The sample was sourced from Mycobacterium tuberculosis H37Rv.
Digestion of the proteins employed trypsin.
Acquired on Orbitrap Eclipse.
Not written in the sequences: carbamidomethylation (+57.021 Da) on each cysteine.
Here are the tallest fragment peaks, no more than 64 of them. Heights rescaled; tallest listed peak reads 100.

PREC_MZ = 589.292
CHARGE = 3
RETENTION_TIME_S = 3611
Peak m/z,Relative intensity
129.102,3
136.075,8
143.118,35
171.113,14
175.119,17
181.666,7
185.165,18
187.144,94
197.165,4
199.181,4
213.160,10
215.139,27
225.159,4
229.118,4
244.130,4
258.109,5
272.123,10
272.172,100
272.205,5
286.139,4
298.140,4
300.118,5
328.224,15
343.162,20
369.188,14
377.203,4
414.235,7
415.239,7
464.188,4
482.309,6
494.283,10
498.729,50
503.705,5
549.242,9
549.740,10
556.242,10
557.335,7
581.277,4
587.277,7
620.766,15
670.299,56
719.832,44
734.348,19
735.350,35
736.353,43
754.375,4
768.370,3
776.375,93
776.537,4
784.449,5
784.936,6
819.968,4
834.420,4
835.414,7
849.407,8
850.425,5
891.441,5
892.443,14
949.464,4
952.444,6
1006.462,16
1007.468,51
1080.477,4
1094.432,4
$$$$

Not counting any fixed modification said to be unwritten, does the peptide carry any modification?
None.

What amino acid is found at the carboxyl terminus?
Arginine [R].

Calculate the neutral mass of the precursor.
The calculation (m/z − 1.00728) × 3 returns 1764.854 Da.

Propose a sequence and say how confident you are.
TILVVEDGSDQDYRR (prob. 90%)

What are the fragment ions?
136.075 -> immonium Y; 175.119 -> y1; 185.165 -> int LV-CO; 187.144 -> a2; 213.160 -> int LV; 215.139 -> b2; 229.118 -> int VE; 328.224 -> b3; 369.188 -> y5++; 494.283 -> y3; 498.729 -> y8++; 556.242 -> y9++; 620.766 -> y10++; 670.299 -> y11++; 719.832 -> y12++; 776.375 -> y13++
Apparently also in the isolation window: AVDGVFAEDPR [z=2] - 171.113 -> b2; 272.172 -> y2; 286.139 -> b3; 343.162 -> b4; 587.277 -> y5; 734.348 -> y6